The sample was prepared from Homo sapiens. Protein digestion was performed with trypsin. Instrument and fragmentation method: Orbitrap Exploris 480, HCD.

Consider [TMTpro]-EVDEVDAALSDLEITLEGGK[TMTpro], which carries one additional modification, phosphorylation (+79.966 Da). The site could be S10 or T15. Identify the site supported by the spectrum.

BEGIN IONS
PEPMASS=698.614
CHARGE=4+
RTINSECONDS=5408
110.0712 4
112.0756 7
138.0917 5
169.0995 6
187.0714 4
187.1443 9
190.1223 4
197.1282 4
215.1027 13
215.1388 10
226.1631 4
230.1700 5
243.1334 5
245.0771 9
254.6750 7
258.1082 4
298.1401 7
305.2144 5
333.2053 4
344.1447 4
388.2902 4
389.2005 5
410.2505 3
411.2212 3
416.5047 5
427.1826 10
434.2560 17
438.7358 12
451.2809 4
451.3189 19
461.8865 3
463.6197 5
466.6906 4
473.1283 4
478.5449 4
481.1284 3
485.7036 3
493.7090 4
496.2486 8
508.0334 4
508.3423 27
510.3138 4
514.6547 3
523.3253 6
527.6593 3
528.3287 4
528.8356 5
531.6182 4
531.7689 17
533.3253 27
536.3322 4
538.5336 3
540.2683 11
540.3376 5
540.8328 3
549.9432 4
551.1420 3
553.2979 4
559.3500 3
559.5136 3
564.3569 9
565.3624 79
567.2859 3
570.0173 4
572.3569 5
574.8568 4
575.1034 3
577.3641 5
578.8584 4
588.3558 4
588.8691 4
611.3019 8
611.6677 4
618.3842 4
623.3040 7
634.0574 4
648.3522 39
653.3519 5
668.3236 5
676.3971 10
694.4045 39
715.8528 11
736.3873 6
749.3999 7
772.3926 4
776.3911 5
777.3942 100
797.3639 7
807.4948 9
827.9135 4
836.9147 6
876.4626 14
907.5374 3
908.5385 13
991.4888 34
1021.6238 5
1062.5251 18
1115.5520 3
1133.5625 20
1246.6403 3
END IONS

The position is S10, as in [TMTpro]-EVDEVDAALS[Phospho]DLEITLEGGK[TMTpro]. A modification at S10 accounts for y(6) at 908.5385 and y(7) at 1021.6238, whereas one at T15 does not.

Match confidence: 90%
Peaks accounted for:
451.32  y(1)
226.16  y(1)(2+)
508.34  y(2)
254.68  y(2)(2+)
565.36  y(3)
694.40  y(4)
807.49  y(5)
908.54  y(6)
1021.62  y(7)
434.26  b(1)
533.33  b(2)
648.35  b(3)
777.39  b(4)
876.46  b(5)
991.49  b(6)
1062.53  b(7)
1133.56  b(8)
1246.64  b(9)
676.40  y(4)-18
1115.55  b(8)-18
749.40  a(4)
187.07  internal DA
187.14  internal IT-28
197.13  internal IT-18
215.10  internal VD
215.14  internal IT
243.13  internal LE
245.08  internal DE
258.11  internal DAA
344.14  internal VDE
305.21  tag ion